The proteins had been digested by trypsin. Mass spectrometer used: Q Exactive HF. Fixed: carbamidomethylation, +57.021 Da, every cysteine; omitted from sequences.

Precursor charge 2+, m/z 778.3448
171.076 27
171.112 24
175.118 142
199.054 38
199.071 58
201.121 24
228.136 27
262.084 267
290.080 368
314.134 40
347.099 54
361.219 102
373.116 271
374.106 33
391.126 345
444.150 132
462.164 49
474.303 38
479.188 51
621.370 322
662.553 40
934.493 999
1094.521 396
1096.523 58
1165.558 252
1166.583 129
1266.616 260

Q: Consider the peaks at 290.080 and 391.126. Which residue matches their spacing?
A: The difference is 101.046, which corresponds to threonine (T), residue mass 101.048.

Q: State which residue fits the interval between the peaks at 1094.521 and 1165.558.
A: Delta = 71.037; match: alanine (A) (residue mass 71.037).

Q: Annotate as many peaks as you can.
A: 175.118 [y1 +R], 361.219 [y3 +SV], 474.303 [y4 +L], 621.370 [y5 +F], 934.493 [y8 +PTD], 1094.521 [y9 +C], 1165.558 [y10 +A], 1266.616 [y11 +T], 290.080 [b2 +CE], 391.126 [b3 +T], 462.164 [b4 +A], 373.116 [b3-H2O], 444.150 [b4-H2O], 262.084 [a2], 201.121 [int LS], 314.134 [int PTD]

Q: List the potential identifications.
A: CETACPTDFLSVR (prob. 99%)

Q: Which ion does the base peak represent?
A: That peak, m/z 934.493, is y8: the last 8 residues (PTDFLSVR), charge 1+.

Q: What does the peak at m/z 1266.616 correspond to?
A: That peak, m/z 1266.616, is y11: the last 11 residues (TACPTDFLSVR), charge 1+.

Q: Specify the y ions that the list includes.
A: y1, y3, y4, y5, y8, y9, y10 and y11.

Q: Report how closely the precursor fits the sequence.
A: The m/z should be 778.3476 in theory, so the error is -3.6 ppm.